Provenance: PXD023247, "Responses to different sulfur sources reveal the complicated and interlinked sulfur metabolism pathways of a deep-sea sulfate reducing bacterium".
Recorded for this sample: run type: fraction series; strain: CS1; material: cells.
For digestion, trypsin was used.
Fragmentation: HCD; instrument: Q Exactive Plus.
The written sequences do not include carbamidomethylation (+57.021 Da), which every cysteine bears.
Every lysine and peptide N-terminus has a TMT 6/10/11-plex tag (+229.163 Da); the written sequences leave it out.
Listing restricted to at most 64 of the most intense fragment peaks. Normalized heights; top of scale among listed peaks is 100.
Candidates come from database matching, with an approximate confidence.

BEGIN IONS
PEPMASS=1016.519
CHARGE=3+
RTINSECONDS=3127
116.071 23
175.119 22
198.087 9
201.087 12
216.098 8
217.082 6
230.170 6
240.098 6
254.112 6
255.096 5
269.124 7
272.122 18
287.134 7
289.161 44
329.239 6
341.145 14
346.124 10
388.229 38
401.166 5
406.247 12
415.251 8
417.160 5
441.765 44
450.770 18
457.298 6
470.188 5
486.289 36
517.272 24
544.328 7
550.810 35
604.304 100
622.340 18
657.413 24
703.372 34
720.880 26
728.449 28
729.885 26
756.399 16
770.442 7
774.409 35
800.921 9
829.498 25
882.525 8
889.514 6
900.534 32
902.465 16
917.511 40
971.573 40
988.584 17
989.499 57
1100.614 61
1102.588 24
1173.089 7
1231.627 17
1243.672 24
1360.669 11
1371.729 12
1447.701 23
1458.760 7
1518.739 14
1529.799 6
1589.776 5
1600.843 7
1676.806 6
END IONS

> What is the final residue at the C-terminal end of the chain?
It is arginine (R).

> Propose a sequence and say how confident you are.
VQSIATAAEE(me)QSAASEEISQAVSEVNR (very likely)

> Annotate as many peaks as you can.
175.119 -> y1; 198.087 -> internal-QS-H2O; 201.087 -> internal-AE; 216.098 -> internal-QS; 217.082 -> internal-SE; 230.170 -> whole tag; 254.112 -> internal-E(me)Q-H2O; 269.124 -> internal-QSA-H2O; 272.122 -> internal-E(me)Q; 287.134 -> internal-QSA; 289.161 -> y2; 329.239 -> b1; 346.124 -> internal-SEE; 388.229 -> y3; 401.166 -> internal-EE(me)Q; 417.160 -> internal-ASEE; 457.298 -> b2; 517.272 -> y4; 544.328 -> b3; 604.304 -> y5; 657.413 -> b4; 703.372 -> y6; 728.449 -> b5; 756.399 -> y7-H2O; 774.409 -> y7; 829.498 -> b6; 882.525 -> b7-H2O; 900.534 -> b7; 902.465 -> y8; 971.573 -> b8; 989.499 -> y9; 1100.614 -> b9; 1102.588 -> y10; 1231.627 -> y11; 1243.672 -> b10; 1360.669 -> y12; 1371.729 -> b11; 1447.701 -> y13; 1458.760 -> b12; 1518.739 -> y14; 1529.799 -> b13; 1589.776 -> y15; 1600.843 -> b14; 1676.806 -> y16

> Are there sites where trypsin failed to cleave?
No missed cleavages.

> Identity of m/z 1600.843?
The ion at m/z 1600.843 is b14, corresponding to the first 14 residues (VQSIATAAEEQSAA), charge 1+.